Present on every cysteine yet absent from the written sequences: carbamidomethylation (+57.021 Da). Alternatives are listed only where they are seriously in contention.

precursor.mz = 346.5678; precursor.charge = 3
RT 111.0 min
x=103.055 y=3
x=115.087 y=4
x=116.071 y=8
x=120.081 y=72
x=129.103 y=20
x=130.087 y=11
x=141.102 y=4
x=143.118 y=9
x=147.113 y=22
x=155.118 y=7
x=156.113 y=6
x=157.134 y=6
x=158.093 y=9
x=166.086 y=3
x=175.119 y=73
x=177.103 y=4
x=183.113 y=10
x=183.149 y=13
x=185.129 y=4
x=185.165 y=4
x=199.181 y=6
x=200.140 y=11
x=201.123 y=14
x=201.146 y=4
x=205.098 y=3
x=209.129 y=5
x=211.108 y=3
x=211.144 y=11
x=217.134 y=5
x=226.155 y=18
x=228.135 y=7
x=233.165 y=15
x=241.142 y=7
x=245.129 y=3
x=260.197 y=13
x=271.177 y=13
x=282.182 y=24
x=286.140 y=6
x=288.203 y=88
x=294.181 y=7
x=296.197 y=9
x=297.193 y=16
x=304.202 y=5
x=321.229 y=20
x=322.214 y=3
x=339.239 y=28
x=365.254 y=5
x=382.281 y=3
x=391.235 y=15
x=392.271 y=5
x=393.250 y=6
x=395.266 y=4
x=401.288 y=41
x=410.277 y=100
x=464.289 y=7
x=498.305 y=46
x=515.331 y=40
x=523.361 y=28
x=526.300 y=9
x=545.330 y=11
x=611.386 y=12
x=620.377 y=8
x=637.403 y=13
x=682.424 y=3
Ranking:
#1 KPIALNIIR	very high, 99%
Matched intensity: 65%
Backbone bonds with an ion: 7 of 8
Order not shown by the fragments: K1-P2
Identified fragments: 175.119: y1, 288.203: y2, 401.288: y3, 201.146: y3^2, 515.331: y4, 226.155: b2, 339.239: b3, 410.277: b4, 523.361: b5, 637.403: b6, 158.093: y1-NH3, 271.177: y2-NH3, 498.305: y4-NH3, 611.386: y5-NH3, 682.424: y6-NH3, 209.129: b2-NH3, 321.229: b3-H2O, 322.214: b3-NH3, 392.271: b4-H2O, 393.250: b4-NH3, 620.377: b6-NH3, 382.281: a4, 157.134: int. IA-CO, 183.149: int. PI-CO, 185.129: int. IA, 200.140: int. LN-CO, 211.144: int. PI, 228.135: int. LN, 282.182: int. PIA, 395.266: int. PIAL

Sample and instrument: The sample was prepared from Homo sapiens. Recorded for this sample: material: cell line; strain: IGROV1. Proteins were subjected to digestion with trypsin. These are HCD spectra.